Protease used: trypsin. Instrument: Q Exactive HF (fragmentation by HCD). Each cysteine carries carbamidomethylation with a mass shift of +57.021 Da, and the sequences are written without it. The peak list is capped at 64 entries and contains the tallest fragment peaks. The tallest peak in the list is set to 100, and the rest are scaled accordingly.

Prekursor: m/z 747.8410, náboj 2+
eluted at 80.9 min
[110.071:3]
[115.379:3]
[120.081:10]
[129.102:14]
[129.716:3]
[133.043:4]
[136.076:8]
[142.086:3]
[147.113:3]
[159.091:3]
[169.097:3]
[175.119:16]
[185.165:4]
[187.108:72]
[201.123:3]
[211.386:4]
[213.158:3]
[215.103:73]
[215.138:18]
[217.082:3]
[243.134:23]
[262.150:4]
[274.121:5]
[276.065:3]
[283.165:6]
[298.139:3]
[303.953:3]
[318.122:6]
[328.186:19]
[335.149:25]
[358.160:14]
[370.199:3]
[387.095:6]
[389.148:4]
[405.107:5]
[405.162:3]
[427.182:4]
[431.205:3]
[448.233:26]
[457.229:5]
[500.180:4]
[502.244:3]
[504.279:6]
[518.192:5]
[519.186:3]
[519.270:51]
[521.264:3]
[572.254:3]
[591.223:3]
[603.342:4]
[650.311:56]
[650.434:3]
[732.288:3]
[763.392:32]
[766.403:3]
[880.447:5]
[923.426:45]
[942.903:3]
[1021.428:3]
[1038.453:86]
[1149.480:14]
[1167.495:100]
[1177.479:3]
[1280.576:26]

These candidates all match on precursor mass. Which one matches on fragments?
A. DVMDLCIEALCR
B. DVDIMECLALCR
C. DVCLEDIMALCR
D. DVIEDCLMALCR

D, which is DVIEDCLMALCR. Matched b and y ions per candidate: 6 for A, 6 for B, 9 for C and 15 for D.

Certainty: 99%
Peak assignments:
y1	175.119
y2	335.149
y3	448.233
y4	519.270
y5	650.311
y6	763.392
y7	923.426
y8	1038.453
y9	1167.495
y10	1280.576
b2	215.103
b3	328.186
b4	457.229
b5	572.254
b6	732.288
y2-NH3	318.122
y3-NH3	431.205
y4-NH3	502.244
y8-NH3	1021.428
y9-H2O	1149.480
a2	187.108
int VI-CO	185.165
int VI	213.158
int IE-CO	215.138
int IE	243.134
int CL	274.121
int DC	276.065
int IED	358.160
int EDC-H2O	387.095
int DCL	389.148
int EDC	405.107
int CLM	405.162
int IEDC	518.192
C(cam) immonium	133.043